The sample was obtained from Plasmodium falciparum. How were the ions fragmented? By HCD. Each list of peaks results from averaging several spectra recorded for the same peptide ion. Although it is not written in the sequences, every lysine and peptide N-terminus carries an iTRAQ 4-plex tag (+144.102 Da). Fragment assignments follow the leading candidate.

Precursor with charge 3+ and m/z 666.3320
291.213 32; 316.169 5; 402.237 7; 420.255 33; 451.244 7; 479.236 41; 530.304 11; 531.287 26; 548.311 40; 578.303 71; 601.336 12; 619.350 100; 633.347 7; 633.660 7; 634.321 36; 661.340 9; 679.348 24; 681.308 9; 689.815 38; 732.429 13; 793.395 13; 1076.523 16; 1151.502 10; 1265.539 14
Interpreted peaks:
- 291.213: y1 +K
- 420.255: y2 +E
- 548.311: y3 +Q
- 619.350: y4 +A
- 732.429: y5 +L
- 1076.523: y8 +DDN
- 316.169: b2 +GN
- 479.236: b3 +Y
- 578.303: b4 +V
- 679.348: b5 +T
- 793.395: b6 +N
- 1151.502: b9 +QDD
- 1265.539: b10 +N
- 402.237: y2-H2O
- 530.304: y3-H2O
- 531.287: y3-NH3
- 601.336: y4-H2O
- 661.340: b5-H2O
- 451.244: a3
First choice: GNYVTNQDDNLAQEK, probability 99%
Modifications: only the fixed ones; Matched intensity: 83%; Cleavages seen: 12 of 14